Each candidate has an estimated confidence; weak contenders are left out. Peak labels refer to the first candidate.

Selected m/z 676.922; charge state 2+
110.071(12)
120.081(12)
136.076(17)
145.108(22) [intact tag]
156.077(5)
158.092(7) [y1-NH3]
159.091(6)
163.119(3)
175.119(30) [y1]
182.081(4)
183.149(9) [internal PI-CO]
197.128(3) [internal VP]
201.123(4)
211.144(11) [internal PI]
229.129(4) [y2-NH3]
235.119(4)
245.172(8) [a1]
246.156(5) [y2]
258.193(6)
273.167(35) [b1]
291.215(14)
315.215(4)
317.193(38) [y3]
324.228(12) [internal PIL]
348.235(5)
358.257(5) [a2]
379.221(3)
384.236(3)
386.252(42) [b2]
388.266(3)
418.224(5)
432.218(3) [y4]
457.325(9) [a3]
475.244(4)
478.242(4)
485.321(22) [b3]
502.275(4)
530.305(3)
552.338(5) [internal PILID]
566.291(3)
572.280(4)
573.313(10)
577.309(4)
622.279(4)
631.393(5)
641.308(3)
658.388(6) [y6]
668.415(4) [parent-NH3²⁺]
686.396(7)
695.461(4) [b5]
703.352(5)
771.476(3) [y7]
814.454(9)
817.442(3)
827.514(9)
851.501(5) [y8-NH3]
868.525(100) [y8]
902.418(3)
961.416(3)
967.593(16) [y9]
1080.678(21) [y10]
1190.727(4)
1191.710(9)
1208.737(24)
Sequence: (+144.10)-QLVPILIDAAR
Match probability: 99%
Matched intensity: 64%; Cleavages seen: 9 of 10; Protein: Sterol-4-alpha-carboxylate 3-dehydrogenase, decarboxylating (Nsdhl, Q9R1J0); Observed mass: 1351.829 Da; Specificity: one end was not made by the enzyme; Residues whose order the peaks leave open: none

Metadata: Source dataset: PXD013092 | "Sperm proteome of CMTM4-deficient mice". Taxon: Mus musculus. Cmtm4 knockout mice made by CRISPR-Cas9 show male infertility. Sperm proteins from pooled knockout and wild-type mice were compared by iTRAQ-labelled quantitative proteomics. Experimental condition: material: sperm; itraq mix: Cmtm4 knockout and wild type. Digested with trypsin. The instrument in this experiment was Q Exactive.